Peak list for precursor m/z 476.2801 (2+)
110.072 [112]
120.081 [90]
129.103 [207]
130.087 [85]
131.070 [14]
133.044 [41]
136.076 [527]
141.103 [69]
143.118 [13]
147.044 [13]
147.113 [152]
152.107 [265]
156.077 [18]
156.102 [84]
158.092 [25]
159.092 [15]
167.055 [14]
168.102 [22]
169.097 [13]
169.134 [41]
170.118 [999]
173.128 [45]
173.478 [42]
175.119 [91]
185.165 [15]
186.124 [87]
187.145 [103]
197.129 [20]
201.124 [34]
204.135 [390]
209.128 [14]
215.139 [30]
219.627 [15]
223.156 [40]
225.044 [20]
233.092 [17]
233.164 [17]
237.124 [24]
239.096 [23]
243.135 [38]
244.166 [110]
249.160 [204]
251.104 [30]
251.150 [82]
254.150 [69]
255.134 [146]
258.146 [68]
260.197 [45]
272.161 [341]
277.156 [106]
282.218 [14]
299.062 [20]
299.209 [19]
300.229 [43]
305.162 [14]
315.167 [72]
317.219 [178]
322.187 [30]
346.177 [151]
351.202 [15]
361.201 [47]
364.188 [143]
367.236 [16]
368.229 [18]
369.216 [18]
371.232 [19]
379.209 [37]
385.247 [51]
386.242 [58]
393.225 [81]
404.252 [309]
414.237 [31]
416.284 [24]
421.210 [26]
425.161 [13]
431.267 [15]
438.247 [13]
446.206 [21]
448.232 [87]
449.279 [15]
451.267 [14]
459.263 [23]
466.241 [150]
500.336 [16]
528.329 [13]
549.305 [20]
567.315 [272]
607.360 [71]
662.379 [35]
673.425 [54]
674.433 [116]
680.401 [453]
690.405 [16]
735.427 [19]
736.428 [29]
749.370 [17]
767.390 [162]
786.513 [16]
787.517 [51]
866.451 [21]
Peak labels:
y1-H2O: 129.103
y1-NH3: 130.087
imm Y: 136.076
y1: 147.113
y2-H2O: 186.124
y2: 204.135
a2: 244.166
b2-H2O: 254.150
b2-NH3: 255.134
int(SLG): 258.146
b2: 272.161
y3-H2O: 299.209
y3: 317.219
int(LYS-H2O): 346.177
int(LYS): 364.188
b3-H2O: 367.236
b3: 385.247
y4-H2O: 386.242
y4: 404.252
int(YSLG): 421.210
y5-H2O: 549.305
y5: 567.315
y6: 680.401
Candidates:
- GK[hydroxyisobutyryl]LYSLGK	0.90
Modified residues: hydroxyisobutyrylation on K2
Precursor mass error: +2.1 ppm
Source protein: 2',3'-cyclic-nucleotide 3'-phosphodiesterase (Cnp, P16330)
Protein's organism: Mus musculus
Neutral mass: 950.546 Da
Stretches of unproven order: G1-K2

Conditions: Sample source (organism): Mus musculus. Digest: trypsin. The peptide ions were fragmented by HCD; the mass spectrometer was Q Exactive Plus.